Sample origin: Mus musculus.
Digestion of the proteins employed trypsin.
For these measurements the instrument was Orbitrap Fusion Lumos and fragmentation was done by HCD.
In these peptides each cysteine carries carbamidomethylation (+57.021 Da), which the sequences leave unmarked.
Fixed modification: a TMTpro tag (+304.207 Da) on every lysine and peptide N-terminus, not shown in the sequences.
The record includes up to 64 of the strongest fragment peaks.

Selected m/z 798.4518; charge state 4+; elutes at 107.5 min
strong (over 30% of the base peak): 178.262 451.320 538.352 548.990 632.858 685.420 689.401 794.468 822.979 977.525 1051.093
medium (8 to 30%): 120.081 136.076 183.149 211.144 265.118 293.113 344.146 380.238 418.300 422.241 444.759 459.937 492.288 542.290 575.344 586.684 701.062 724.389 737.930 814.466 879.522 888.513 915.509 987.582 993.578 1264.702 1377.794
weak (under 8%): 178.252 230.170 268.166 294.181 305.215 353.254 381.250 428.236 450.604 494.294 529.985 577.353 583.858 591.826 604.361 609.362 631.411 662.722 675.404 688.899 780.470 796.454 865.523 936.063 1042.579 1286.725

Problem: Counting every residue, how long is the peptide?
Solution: A total of 23 residues.

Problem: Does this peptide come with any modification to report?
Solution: The answer is no.

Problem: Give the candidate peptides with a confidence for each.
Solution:
1. IRPGGVHQDLPLGLLDDIYEFSK - near certain

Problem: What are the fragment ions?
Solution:
- y1, 451.32
- y2, 538.35
- y3, 685.42
- y4, 814.47
- y5, 977.53
- b1, 418.30
- b8++, 575.34
- b9, 1264.70
- b9++, 632.86
- b9+++, 422.24
- b10, 1377.79
- b10++, 689.40
- b10+++, 459.94
- b11++, 737.93
- b11+++, 492.29
- b12++, 794.47
- b12+++, 529.99
- b13++, 822.98
- b13+++, 548.99
- b14++, 879.52
- b14+++, 586.68
- b15++, 936.06
- b16++, 993.58
- b16+++, 662.72
- b17++, 1051.09
- b17+++, 701.06
- y4-H2O, 796.45
- b17-NH3++, 1042.58
- internal LP-CO, 183.15
- internal LP, 211.14
- internal YE-CO, 265.12
- internal PLG, 268.17
- internal YE, 293.11
- internal LDD, 344.15
- internal LPLG, 381.25
- internal PLGLLD, 609.36
- imm. F, 120.08
- imm. Y, 136.08
- tag ion, 305.22

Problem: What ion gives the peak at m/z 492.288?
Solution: The peak at m/z 492.288 comes from b11+++, that is, the first 11 residues (IRPGGVHQDLP), charge 3+.